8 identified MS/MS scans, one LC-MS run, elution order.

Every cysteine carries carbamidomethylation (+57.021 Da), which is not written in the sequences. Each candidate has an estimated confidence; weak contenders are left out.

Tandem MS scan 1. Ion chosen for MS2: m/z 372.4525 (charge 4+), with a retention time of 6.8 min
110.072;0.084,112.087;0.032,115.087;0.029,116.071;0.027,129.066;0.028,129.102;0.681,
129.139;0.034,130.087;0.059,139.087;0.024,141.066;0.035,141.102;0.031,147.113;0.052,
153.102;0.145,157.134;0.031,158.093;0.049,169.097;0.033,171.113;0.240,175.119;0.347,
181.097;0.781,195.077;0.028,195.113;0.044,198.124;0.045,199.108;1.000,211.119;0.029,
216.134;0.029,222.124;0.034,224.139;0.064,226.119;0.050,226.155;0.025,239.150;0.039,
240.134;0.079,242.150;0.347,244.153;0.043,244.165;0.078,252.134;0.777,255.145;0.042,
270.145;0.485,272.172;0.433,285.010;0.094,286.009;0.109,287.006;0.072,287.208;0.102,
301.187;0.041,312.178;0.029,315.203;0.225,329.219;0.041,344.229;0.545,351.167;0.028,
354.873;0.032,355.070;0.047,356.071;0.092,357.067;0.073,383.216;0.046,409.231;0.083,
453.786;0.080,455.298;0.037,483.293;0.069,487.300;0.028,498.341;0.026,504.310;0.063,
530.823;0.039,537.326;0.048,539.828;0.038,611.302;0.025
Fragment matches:
272.172,y2+
175.119,y1+
240.134,b2-NH3+
158.093,y1-NH3+
244.153,y4++
255.145,y2-NH3+
239.150,b2-H2O+
112.087,R-NH3 immonium
487.300,y4+
611.302,b5-NH3+
Ranked matches: {"QKEELKEDSKPR": "90%"}

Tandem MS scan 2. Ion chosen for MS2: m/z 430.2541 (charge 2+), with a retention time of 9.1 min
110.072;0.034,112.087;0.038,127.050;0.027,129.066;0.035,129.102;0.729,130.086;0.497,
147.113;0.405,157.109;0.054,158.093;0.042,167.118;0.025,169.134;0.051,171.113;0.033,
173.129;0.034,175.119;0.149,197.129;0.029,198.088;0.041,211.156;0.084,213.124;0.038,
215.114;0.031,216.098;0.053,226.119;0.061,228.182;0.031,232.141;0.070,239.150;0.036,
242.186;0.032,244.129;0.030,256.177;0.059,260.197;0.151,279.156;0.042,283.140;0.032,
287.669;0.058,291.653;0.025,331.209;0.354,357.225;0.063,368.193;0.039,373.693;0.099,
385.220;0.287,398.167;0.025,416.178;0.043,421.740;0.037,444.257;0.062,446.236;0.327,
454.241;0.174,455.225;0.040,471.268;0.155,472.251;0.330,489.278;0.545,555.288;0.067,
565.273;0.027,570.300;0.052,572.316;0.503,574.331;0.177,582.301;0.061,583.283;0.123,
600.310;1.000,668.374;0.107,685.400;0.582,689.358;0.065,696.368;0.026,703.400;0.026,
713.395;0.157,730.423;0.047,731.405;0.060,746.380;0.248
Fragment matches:
600.310,b5+
129.102,y1-H2O+
685.400,a6+
572.316,a5+
130.086,y1-NH3+
147.113,y1+
472.251,b4+
385.220,b3+
454.241,b4-H2O+
713.395,b6+
260.197,y2+
583.283,b5-NH3+
357.225,a3+
444.257,a4+
582.301,b5-H2O+
256.177,b2+
216.098,int(SQ)
198.088,int(SQ-H2O)
455.225,b4-NH3+
368.193,b3-NH3+
112.087,R-NH3 immonium
421.740,precursor-NH3++
239.150,b2-NH3+
242.186,y2-H2O+
228.182,a2+
696.368,b6-NH3+
703.400,y6+
291.653,b5-H2O++
Ranked matches: {"RVESQLK": "99%"}

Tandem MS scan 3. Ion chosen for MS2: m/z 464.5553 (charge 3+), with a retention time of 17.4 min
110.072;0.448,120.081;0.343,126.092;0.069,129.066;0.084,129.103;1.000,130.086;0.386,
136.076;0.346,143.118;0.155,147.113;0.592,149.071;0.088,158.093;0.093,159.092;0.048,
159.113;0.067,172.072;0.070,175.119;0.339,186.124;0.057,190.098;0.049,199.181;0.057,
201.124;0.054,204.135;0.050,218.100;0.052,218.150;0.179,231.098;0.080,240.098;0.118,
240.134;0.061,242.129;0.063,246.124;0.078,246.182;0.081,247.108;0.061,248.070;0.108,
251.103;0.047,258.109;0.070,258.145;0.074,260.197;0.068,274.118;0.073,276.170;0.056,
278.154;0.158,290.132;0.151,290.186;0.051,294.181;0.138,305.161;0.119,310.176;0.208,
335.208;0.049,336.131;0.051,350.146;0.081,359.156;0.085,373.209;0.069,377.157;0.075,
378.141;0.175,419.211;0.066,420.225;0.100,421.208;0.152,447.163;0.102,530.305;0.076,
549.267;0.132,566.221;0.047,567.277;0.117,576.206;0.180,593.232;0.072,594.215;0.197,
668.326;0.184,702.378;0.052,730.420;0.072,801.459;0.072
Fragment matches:
129.103,y1-H2O+
147.113,y1+
110.072,H immonium
130.086,y1-NH3+
136.076,Y immonium
310.176,y2+
594.215,b5-NH3+
668.326,y5+
378.141,b3-NH3+
421.208,y3-NH3+
549.267,y4-H2O+
240.098,b2-H2O+
567.277,y4+
420.225,y3-H2O+
359.156,int(TEQ)
377.157,b3-H2O+
593.232,b5-H2O+
258.109,b2+
Ranked matches: {"QEHSELTEQYK": "99%"}

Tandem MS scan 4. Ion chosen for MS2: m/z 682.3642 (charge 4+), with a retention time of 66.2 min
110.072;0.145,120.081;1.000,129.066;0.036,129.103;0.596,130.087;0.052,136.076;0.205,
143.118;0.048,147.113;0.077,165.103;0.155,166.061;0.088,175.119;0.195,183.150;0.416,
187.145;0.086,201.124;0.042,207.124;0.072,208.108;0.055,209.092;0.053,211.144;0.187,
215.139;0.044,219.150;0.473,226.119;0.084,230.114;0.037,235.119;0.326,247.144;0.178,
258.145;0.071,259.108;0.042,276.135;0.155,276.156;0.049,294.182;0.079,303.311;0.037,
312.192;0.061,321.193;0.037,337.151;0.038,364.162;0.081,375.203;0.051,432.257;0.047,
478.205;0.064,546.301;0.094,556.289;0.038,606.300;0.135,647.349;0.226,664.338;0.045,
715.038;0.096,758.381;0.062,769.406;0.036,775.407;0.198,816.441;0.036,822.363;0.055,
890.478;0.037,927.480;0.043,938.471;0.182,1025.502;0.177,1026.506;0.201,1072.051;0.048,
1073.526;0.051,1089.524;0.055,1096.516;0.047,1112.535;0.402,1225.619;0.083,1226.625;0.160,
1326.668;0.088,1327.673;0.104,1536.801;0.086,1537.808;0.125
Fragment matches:
120.081,F immonium
219.150,a2+
183.150,int(PL-CO)
1112.535,y9+
235.119,int(PH)
647.349,y5+
136.076,Y immonium
1026.506,y8+ isotope
775.407,y6+
175.119,y1+
211.144,int(PL)
938.471,y7+
247.144,b2+
1025.502,y8+
276.135,int(FQ)
110.072,H immonium
606.300,int(PHENK)
1537.808,y13+ isotope
1327.673,y11+ isotope
546.301,y4+
1326.668,y11+
187.145,int(LT-CO)
1536.801,y13+
226.119,int(QP)
1225.619,y10+
364.162,int(PHE)
294.182,int(PLT-H2O)
207.124,int(PH-CO)
258.145,int(KE)
478.205,int(PHEN)
758.381,y6-NH3+
312.192,int(PLT)
375.203,b3+
432.257,y3+
215.139,int(LT)
201.124,int(LS)
230.114,int(QT)
Ranked matches: {"VFQPLPHENKPLTLSSYQTNKER": "99%"}

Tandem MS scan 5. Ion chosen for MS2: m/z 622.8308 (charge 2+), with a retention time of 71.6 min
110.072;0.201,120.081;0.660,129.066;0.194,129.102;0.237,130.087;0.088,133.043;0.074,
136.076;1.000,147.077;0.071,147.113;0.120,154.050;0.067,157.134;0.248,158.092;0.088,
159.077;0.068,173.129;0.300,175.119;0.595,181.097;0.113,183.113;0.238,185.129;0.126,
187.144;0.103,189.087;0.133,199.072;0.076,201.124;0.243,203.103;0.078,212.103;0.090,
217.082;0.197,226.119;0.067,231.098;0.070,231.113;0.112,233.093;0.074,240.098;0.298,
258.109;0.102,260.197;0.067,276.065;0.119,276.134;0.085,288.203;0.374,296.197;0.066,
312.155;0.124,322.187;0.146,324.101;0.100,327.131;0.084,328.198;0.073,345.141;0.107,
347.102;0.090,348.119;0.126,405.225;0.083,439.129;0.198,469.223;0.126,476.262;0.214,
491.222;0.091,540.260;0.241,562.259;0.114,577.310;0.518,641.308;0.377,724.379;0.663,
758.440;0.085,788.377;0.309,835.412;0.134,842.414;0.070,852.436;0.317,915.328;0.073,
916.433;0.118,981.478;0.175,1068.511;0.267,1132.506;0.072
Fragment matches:
175.119,y1+
288.203,y2+
158.092,y1-NH3+
758.440,y6+
203.103,a2+
231.098,b2+
Ranked matches: {"TEQQELLDIR": "90%"}

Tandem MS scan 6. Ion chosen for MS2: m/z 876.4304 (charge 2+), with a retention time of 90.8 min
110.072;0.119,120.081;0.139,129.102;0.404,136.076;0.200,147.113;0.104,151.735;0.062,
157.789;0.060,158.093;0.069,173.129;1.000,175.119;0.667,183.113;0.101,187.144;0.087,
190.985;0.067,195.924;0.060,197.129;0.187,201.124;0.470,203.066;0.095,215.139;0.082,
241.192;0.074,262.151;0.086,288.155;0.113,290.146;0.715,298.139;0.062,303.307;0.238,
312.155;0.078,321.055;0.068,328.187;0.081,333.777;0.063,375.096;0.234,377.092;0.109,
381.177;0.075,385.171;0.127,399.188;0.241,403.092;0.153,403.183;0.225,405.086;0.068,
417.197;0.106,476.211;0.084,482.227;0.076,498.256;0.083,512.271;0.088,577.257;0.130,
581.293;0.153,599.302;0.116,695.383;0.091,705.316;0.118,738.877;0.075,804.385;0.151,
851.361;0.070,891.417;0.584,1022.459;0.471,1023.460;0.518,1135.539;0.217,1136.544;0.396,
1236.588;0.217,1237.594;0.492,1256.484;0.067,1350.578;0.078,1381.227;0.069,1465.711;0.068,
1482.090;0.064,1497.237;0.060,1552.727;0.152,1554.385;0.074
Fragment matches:
173.129,a2+
290.146,y2+
175.119,y1+
891.417,y8+
1023.460,y9+ isotope
1022.459,y9+
201.124,b2+
403.183,b4+
1236.588,y11+
1135.539,y10+
197.129,int(LT-H2O)
804.385,y7+
577.257,y5+
385.171,b4-H2O+
705.316,y6+
599.302,b6-H2O+
288.155,b3+
417.197,int(SDLT)
183.113,b2-H2O+
203.066,int(SD)
187.144,int(LT-CO)
476.211,y4+
498.256,b5-H2O+
215.139,int(LT)
158.093,y1-NH3+
Ranked matches: {"TVSDLTLMSVQTADDR": "99%"}

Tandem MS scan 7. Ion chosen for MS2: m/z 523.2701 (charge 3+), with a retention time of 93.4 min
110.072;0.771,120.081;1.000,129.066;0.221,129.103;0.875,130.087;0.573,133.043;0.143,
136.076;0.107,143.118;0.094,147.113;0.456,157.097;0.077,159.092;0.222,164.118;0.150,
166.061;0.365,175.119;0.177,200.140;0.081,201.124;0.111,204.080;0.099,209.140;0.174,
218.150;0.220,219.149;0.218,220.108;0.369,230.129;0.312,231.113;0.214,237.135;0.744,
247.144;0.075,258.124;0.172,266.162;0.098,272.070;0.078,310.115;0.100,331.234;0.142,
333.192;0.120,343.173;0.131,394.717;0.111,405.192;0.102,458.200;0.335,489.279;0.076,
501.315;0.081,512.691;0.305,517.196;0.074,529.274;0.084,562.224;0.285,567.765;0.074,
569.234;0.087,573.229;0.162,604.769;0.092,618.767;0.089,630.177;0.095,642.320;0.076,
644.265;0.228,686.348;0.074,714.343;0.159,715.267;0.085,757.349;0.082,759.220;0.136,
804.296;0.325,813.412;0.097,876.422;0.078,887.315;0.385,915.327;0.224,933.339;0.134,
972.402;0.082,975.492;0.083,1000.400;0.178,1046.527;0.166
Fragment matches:
120.081,F immonium
129.103,y1-H2O+
130.087,y1-NH3+
147.113,y1+
159.092,W immonium
258.124,b2-H2O+
1046.527,y8+
333.192,y2+
405.192,b3-H2O+
975.492,y7+
876.422,y6+
Ranked matches: {"QFFVAVEREEWK": "90%"}

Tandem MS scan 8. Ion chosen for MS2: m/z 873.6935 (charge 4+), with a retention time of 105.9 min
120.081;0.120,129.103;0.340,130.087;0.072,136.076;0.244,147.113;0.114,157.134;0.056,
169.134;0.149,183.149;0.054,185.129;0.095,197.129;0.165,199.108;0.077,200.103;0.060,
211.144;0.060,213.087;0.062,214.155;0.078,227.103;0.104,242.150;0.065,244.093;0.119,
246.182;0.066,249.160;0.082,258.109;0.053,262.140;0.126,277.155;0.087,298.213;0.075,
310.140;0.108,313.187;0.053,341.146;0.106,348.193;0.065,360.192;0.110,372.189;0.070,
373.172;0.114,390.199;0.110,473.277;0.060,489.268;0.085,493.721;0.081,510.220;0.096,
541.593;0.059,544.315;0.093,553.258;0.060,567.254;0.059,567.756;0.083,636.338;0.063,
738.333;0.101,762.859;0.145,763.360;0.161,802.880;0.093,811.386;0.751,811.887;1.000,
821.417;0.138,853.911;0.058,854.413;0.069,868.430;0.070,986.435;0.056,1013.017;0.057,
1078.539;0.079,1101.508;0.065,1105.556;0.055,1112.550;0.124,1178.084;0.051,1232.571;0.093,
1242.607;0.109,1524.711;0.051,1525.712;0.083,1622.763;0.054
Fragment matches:
811.887,y15++ isotope
811.386,y15++
129.103,y1-H2O+
136.076,Y immonium
763.360,y14++ isotope
762.859,y14++
821.417,y7+
262.140,y2+
1112.550,y10+
120.081,F immonium
147.113,y1+
373.172,y3-NH3+
390.199,y3+
360.192,int(PVY)
310.140,int(PPD)
510.220,int(PPDAE)
802.880,y15-NH3++
544.315,int(PVYLA)
489.268,y4+
1525.712,y14+ isotope
298.213,int(LAL)
130.087,y1-NH3+
372.189,y3-H2O+
1101.508,b11+
348.193,int(YLA)
636.338,y5+
473.277,int(PVYL)
258.109,int(EGA)
313.187,int(KSP)
1524.711,y14+
Ranked matches: {"ATKSPEEGAETPVYLALLPPDAEGPHGQFVQDK": "90%"}

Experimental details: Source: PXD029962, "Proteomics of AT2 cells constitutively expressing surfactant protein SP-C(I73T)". Sample species: Mus musculus. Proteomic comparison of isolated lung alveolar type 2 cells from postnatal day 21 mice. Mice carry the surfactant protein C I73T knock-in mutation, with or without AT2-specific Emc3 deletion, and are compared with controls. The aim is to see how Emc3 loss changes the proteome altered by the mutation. Sample details: strain: C57BL/6J; material: isolated lung alveolar type 2 cells; genotype: wild type (WT/CreERT). The proteins were cleaved with trypsin. Fragment spectra were generated by HCD and measured on Q Exactive HF.